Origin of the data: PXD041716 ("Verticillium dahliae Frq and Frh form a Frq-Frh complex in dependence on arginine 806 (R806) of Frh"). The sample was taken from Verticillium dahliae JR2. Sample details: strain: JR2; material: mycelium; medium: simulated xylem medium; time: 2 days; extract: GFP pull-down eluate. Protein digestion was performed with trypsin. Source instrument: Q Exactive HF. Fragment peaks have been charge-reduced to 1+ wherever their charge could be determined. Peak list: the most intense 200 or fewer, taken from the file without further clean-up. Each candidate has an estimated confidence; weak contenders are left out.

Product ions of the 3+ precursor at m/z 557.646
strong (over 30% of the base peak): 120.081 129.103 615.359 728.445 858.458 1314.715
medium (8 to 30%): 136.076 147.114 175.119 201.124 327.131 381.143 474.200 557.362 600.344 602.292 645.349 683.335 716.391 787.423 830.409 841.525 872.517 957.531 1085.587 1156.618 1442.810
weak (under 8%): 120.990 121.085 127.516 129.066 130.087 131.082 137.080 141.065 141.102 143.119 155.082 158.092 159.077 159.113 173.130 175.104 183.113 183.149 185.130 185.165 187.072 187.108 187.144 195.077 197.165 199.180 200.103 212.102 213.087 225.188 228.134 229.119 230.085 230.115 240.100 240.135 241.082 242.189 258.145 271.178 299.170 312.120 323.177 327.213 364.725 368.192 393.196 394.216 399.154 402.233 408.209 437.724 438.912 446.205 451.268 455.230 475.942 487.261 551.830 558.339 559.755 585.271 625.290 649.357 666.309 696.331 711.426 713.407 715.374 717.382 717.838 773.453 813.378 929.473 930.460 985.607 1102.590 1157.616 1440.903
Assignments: 120.081 [imm(F)] | 121.085 [imm(F) isotope] | 129.103 [y_1-H2O] | 130.087 [y_1-NH3] | 131.082 [int GT-CO] | 141.065 [int GT-H2O] | 147.114 [y_1] | 155.082 [int PG] | 159.077 [int GT] | 201.124 [a_2] | 213.087 [int PD] | 229.119 [b_2] | 242.189 [int IK] | 327.131 [int PDN] | 327.213 [int IGR] | 364.725 [y_7^2] | 402.233 [y_4] | 438.912 [y_12^3] | 474.200 [int PDNF] | 551.830 [y_10^2] | 615.359 [y_6] | 649.357 [y_12-NH3^2] | 666.309 [b_6-NH3] | 683.335 [b_6] | 711.426 [y_7-NH3] | 713.407 [y_13-NH3^2] | 728.445 [y_7] | 813.378 [b_7-NH3] | 830.409 [b_7] | 841.525 [y_8] | 1314.715 [y_12] | 1442.810 [y_13]
Ranked matches:
  DIKPDNFIIGRPGTK - 0.99
Mods: none
Molecular formula: C75H123N21O22
Monoisotopic mass: 1669.9152 Da
Explained intensity: 58%
Bond coverage: 9 of 14
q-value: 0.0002
Order not shown by the fragments: D1-I2, P4-D5, G10-R11, P12-T14